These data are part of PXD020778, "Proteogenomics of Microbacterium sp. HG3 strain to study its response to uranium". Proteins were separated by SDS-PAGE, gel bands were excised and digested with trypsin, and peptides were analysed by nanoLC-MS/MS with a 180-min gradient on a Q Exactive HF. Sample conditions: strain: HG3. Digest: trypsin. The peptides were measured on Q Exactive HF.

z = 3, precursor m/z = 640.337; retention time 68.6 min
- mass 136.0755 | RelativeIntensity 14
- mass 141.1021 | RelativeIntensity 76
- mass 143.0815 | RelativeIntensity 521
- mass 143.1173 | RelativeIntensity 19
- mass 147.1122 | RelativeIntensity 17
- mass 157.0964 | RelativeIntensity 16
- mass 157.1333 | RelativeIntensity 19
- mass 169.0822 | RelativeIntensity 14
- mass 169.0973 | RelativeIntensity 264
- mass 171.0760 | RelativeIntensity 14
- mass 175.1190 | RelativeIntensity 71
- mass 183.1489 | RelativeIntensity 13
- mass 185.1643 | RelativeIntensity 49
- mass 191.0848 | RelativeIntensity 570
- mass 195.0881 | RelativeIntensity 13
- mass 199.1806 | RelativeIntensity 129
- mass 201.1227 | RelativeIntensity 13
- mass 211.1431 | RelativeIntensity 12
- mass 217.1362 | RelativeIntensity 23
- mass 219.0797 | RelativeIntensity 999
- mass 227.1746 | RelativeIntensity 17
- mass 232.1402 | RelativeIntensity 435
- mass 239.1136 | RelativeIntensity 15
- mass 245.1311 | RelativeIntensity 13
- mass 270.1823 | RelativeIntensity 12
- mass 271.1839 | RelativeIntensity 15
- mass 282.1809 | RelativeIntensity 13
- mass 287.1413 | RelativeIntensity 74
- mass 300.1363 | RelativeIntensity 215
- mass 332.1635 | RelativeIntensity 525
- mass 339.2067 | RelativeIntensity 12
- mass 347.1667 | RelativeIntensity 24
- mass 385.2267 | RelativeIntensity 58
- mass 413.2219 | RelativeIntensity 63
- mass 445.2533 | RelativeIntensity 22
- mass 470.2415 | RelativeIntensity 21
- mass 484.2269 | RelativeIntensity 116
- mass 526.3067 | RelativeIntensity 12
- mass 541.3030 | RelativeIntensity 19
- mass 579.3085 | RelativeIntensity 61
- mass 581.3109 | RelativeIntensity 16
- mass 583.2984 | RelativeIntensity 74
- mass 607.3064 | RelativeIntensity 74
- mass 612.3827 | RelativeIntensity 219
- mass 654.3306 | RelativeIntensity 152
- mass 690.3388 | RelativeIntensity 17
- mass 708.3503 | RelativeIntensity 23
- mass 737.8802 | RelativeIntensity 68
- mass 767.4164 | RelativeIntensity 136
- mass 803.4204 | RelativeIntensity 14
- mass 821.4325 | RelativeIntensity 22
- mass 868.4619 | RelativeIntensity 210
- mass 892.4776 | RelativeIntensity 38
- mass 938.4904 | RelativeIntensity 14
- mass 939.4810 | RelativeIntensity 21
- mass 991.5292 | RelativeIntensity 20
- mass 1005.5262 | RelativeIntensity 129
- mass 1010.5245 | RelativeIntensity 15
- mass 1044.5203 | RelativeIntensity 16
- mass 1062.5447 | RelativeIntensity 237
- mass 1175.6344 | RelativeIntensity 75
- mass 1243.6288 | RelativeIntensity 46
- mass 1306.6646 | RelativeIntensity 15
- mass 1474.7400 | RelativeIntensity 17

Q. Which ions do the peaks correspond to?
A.
mz,ion
175.1190,y1 +R
232.1402,y2 +G
347.1667,y3 +D
484.2269,y4 +H
583.2984,y5 +V
654.3306,y6 +A
767.4164,y7 +I
868.4619,y8 +T
1005.5262,y9 +H
1062.5447,y10 +G
1175.6344,y11 +L
1306.6646,y12 +M
737.8802,y14^2 +PA
219.0797,b2 +SM
332.1635,b3 +I
445.2533,b4 +I
579.3085,y11-18^2
191.0848,a2
141.1021,internal-PA-28
169.0973,internal-PA
183.1489,internal-IP-28
195.0881,internal-GH
199.1806,internal-II-28
211.1431,internal-IP
217.1362,internal-MI-28
227.1746,internal-II
239.1136,internal-HT
245.1311,internal-MI
282.1809,internal-IPA
300.1363,internal-PAM
413.2219,internal-IPAM
470.2415,internal-PAMLG
607.3064,internal-PAMLGH

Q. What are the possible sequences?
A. SMIIPAMLGHTIAVHDGR
P(correct): 0.99

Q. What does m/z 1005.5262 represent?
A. m/z 1005.5262, ion y9, the last 9 residues (HTIAVHDGR), charge 1+.

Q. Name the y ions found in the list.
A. y1, y2, y3, y4, y5, y6, y7, y8, y9, y10, y11, y12 and y14.